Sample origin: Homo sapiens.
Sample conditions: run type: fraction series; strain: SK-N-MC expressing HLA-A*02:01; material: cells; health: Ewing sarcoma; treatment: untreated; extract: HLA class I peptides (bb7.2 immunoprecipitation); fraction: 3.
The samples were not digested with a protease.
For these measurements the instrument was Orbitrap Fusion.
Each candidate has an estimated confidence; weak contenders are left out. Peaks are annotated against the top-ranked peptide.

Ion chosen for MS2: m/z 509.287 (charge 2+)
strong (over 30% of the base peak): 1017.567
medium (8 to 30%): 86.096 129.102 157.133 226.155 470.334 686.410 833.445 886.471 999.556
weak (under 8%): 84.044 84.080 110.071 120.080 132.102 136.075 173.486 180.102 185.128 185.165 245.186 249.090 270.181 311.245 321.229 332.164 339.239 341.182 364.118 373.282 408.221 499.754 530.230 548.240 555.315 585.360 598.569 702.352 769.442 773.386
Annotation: 84.080 (imm K-NH3) | 86.096 (imm L/I) | 132.102 (y(1)) | 157.133 (a(2)) | 185.128 (b(2)) | 226.155 (internal PK) | 245.186 (y(2)) | 249.090 (internal M(+15.99)T) | 332.164 (b(3)) | 339.239 (internal PKL) | 341.182 (internal DPK) | 364.118 (internal M(+15.99)TD) | 373.282 (y(3)) | 408.221 (y(7)-H2O^2) | 470.334 (y(4)) | 530.230 (b(5)-H2O) | 548.240 (b(5)) | 585.360 (y(5)) | 686.410 (y(6)) | 769.442 (y(7)-CH4SO) | 773.386 (b(7)) | 833.445 (y(7)) | 886.471 (b(8)) | 1017.567 (parent)
First choice: ALM(+15.99)TDPKLI (0.99)
Modified residues: oxidation on M3
Monoisotopic mass: 1016.5576 Da
Intensity explained: 86%
Protein match: Glutathione peroxidase 1 (GPX1, P07203)
Protein positions: 142-150
Protein's organism: Homo sapiens